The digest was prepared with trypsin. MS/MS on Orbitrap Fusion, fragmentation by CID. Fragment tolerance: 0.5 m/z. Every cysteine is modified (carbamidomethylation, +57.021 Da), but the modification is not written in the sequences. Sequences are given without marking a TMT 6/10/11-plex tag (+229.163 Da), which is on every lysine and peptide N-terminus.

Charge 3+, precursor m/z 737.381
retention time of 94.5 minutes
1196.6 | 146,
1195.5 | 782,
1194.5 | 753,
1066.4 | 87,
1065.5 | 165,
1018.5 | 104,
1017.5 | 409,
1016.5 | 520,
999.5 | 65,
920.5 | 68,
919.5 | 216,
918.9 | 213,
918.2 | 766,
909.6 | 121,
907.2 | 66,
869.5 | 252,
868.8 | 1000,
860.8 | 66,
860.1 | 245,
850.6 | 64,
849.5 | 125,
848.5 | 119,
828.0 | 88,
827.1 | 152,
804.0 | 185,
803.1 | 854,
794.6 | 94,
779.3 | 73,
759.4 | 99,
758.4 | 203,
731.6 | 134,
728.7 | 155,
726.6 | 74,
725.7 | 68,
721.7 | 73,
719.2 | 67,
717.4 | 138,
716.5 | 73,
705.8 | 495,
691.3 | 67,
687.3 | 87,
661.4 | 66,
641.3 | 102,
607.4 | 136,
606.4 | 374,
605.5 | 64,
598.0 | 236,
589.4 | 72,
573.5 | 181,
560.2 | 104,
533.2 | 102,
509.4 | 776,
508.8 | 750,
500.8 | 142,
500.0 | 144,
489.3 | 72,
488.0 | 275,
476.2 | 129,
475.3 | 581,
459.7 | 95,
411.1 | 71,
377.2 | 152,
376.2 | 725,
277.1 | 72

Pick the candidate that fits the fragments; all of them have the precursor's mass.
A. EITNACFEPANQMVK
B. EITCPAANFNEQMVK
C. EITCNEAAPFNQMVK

Answer: A
Matched ions (b and y): 15 for A, 7 for B and 6 for C.

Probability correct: 99%
Peak identities:
* 376.2 = y1
* 377.2 = y1 iso1
* 475.3 = y2
* 476.2 = y2 iso1
* 508.8 = y7 2+
* 533.2 = b7 2+
* 573.5 = y8 2+
* 598.0 = b8 2+
* 606.4 = y3
* 607.4 = y3 iso1
* 687.3 = b4
* 716.5 = y4-H2O
* 717.4 = y4-NH3
* 731.6 = precursor-H2O 3+
* 758.4 = b5
* 759.4 = b5 iso1
* 803.1 = b12 2+
* 848.5 = y5
* 868.8 = b13 2+
* 918.2 = b14 2+
* 919.5 = y6
* 920.5 = y6 iso1
* 999.5 = y7-NH3
* 1016.5 = y7
* 1017.5 = y7 iso1
* 1065.5 = b7
* 1066.4 = b7 iso1
* 1194.5 = b8